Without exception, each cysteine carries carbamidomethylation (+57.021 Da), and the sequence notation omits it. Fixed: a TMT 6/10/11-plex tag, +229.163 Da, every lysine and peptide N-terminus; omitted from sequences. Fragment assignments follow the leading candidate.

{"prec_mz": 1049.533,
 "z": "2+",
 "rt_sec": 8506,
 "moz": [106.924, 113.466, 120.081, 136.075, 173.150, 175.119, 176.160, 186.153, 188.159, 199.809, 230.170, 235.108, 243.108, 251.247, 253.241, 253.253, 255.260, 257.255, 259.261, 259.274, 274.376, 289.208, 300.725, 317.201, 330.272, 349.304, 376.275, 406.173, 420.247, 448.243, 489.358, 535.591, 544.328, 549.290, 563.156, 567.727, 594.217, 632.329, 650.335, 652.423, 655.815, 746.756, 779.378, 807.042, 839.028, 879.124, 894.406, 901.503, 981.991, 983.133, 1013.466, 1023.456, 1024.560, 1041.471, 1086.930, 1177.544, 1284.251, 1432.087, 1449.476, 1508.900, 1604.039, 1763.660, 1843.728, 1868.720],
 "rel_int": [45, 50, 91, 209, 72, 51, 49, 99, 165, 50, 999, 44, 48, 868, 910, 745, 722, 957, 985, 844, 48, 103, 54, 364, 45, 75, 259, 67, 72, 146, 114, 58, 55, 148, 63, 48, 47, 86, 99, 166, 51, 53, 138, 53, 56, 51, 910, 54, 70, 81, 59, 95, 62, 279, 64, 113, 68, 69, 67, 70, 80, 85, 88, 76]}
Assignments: immonium F 120.081 | immonium Y 136.075 | tag ion 230.170 | a1 289.208 | b1 317.201 | y1 376.275 | internal YQN 406.173 | a2 420.247 | b2 448.243 | y2 489.358 | b3 549.290 | b4-H2O 632.329 | b4 650.335 | y3 652.423 | b5 779.378 | b6 894.406 | b7-H2O 1023.456 | b7 1041.471
Plausible peptides:
1) SMTTEDFYQNYLK: 0.99
Elemental formula: C89[13C]8H146N18[15N]2O29S; Calculated mass: 2097.0494 Da; Explained intensity: 34%; Bonds covered: 10 of 12; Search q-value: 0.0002; Protein match: Receptor ligand binding region domain-containing protein (MGAL_10B066562, A0A8B6ECP3); Observed mass: 2097.051 Da; Residues whose order the peaks leave open: Y8-N10

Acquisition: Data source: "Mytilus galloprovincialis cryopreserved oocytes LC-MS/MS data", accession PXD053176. The sample was taken from Mytilus galloprovincialis. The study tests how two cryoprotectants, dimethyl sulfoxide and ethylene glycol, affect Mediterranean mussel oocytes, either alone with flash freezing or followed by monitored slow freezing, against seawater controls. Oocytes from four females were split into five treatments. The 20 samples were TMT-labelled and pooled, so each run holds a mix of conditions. Conditions of this sample: material: oocytes; multiplexed conditions: seawater control, DMSO 1.5 M, ethylene glycol 1.5 M, each cryoprotectant with flash freezing or monitored slow freezing; fraction: 5. The digest was prepared with trypsin. The data come from LTQ Orbitrap Elite.